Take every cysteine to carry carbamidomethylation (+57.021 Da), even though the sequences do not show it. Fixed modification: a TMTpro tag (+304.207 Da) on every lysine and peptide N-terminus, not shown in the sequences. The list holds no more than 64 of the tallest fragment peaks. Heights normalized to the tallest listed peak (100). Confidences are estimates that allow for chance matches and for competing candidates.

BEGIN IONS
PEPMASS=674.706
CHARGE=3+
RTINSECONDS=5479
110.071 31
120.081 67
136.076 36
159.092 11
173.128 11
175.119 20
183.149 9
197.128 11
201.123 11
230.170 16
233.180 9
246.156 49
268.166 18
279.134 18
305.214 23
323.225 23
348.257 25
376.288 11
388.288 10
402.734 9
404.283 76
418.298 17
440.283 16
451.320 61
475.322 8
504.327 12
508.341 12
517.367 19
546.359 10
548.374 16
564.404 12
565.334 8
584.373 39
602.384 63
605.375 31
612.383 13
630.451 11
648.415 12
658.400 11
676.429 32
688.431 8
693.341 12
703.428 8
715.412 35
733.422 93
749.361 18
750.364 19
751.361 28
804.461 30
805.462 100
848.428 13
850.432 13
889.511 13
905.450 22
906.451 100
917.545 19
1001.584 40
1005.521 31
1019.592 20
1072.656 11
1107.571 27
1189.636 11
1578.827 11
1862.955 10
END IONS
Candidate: VPTMALTVGVGTVMDAR - 99%
Calculated mass: 2021.0974 Da
Observed mass: 2021.096 Da
Order taken from the database: P2-T3, T7-V8, G11-D15
Ion assignments: 175.119 is y1+, 246.156 is y2+, 749.361 is y7+, 848.428 is y8+, 905.450 is y9+, 404.283 is b1+, 602.384 is b3+, 733.422 is b4+, 804.461 is b5+, 917.545 is b6+, 584.373 is b3-H2O+, 715.412 is b4-H2O+, 376.288 is a1+, 305.214 is cleaved tag

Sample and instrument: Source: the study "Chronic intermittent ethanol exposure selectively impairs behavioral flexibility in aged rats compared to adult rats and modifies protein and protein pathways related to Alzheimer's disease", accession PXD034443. Sample from Rattus norvegicus. Recorded for this sample: material: hippocampus; time: aged (70 weeks old at start); tmt mix: ethanol gavage and water gavage rats; fraction: 15. Protease used: trypsin. The peptides were measured on Q Exactive HF.